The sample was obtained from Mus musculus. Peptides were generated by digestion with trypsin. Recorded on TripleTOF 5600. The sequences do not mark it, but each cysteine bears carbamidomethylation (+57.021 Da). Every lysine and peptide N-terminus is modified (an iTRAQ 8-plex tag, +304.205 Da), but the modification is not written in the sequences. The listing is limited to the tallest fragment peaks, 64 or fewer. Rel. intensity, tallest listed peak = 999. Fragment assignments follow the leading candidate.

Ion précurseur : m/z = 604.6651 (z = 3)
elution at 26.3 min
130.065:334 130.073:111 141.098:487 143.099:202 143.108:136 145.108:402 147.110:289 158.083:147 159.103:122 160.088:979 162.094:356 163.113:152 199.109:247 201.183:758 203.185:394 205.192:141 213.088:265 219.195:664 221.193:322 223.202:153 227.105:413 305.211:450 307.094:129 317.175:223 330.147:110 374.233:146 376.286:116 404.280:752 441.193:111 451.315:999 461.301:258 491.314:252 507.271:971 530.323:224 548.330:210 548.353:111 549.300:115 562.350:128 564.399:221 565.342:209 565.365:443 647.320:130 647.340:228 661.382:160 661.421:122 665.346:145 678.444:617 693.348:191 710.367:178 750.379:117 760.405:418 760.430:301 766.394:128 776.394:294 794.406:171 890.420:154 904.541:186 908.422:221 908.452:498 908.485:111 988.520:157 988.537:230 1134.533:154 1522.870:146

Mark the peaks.
y1+ +K 451.315, y2+ +N 565.365, y3+ +I 678.444, y5+ +PE 904.541, b2+ +SD 507.271, b3+ +W 693.348, b4+ +T 794.406, b5+ +N 908.452, b7+ +PE 1134.533, y2-NH3+ 548.330, y3-NH3+ 661.421, b4-H2O+ 776.394, b5-H2O+ 890.420, a3+ 665.346, intact tag 305.211

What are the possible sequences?
- SDWTNPEINK (99%)

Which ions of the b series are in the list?
b2, b3, b4, b5 and b7.

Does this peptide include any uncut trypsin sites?
None.

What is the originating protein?
ER membrane protein complex subunit 8 (Emc8, O70378), residues 192 to 201 (not unique: other genes encoding it, 1).

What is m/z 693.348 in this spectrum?
You are looking at b3+ at m/z 693.348, which corresponds to the first 3 residues (SDW), charge 1+.